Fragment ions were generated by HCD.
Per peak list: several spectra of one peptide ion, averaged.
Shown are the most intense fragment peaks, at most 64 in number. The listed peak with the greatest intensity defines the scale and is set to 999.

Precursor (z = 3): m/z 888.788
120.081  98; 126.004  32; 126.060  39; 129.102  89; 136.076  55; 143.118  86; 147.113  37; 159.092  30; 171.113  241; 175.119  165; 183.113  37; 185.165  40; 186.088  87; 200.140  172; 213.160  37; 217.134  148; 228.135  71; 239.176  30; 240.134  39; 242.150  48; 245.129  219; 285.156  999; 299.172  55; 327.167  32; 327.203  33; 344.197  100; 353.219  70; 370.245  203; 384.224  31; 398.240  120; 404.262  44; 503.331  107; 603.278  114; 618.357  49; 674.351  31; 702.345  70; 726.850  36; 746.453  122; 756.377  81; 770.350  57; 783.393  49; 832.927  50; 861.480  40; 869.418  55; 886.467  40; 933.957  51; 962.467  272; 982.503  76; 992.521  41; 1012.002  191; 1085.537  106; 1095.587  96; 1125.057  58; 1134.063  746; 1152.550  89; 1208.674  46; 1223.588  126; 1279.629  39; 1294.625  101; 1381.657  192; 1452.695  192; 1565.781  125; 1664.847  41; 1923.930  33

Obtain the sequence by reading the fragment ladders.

At charge 3+, a precursor m/z of 888.788 gives a neutral mass of 2663.342 Da.

In the y series, reading runs from the C-terminus and begins at water plus a proton (19.018):
y1 175.119: +156.101 = R
y3 404.262: +229.143 = a gap (could be K + T, in either order)
y4 503.331: +99.069 = V
y5 618.357: +115.026 = D
y6 746.453: +128.096 = K
y7 861.480: +115.027 = D
y8 992.521: +131.041 = M
y 1152.550: +160.029 = a gap (could be C + G, in either order)
y 1223.588: +71.038 = A
y 1294.625: +71.037 = A
y 1381.657: +87.032 = S
y 1452.695: +71.038 = A
y 1565.781: +113.086 = L/I
y 1664.847: +99.066 = V
y 1923.930: +259.083 = a gap (could be M + Q, in either order)
Subtract the last y ion from the whole peptide (MH+): 740.42 = a gap, not read here

In the b series, reading runs from the N-terminus and begins at a proton (1.007):
b2 171.113: +170.106 = a gap (could be A + V, or G + L/I, in either order)
b3 285.156: +114.043 = N
b4 398.240: +113.084 = L/I

From b 398.240, y 1923.930 and the neutral mass: 343.19 = a gap, not read here

Combined: [170.106]NL[343.19][259.083]VLASAA[160.029]MDKDV[229.143]R. These steps give only the mass of each gap. I and L are not distinguished.

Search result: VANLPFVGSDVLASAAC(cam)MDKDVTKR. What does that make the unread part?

Gap 170.106 -> VA (170.106)
Gap 343.19 -> PFV (343.190)
Gap 259.083 -> GSD (259.080)
Gap 160.029 -> C(cam) (160.031)
Gap 229.143 -> TK (229.143)
The peptide's calculated mass is 2663.341 Da.

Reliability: confident, 99%
Peak labels: [(285.156, "b3"), (1134.063, "y21 2+"), (962.467, "y18 2+"), (171.113, "b2"), (245.129, "internal-PF"), (370.245, "a4"), (1381.657, "y12"), (1452.695, "y13"), (1012.002, "y19 2+"), (200.140, "internal-NL-CO"), (175.119, "y1"), (217.134, "internal-PF-CO"), (1223.588, "y10"), (1565.781, "y14"), (746.453, "y6"), (398.240, "b4"), (603.278, "internal-PFVGSD"), (503.331, "y4"), (1085.537, "y20 2+"), (1294.625, "y11"), (344.197, "internal-PFV"), (120.081, "imm F"), (1152.550, "y9"), (186.088, "internal-AN"), (143.118, "a2"), (982.503, "b10-H2O"), (228.135, "internal-NL"), (1125.057, "y21-H2O 2+"), (299.172, "internal-ANL"), (933.957, "y17 2+"), (832.927, "y15 2+"), (618.357, "y5"), (783.393, "y14 2+"), (404.262, "y3"), (1664.847, "y15"), (992.521, "y8"), (185.165, "internal-VL-CO"), (861.480, "y7"), (213.160, "internal-VL"), (726.850, "y13 2+"), (1923.930, "y18")]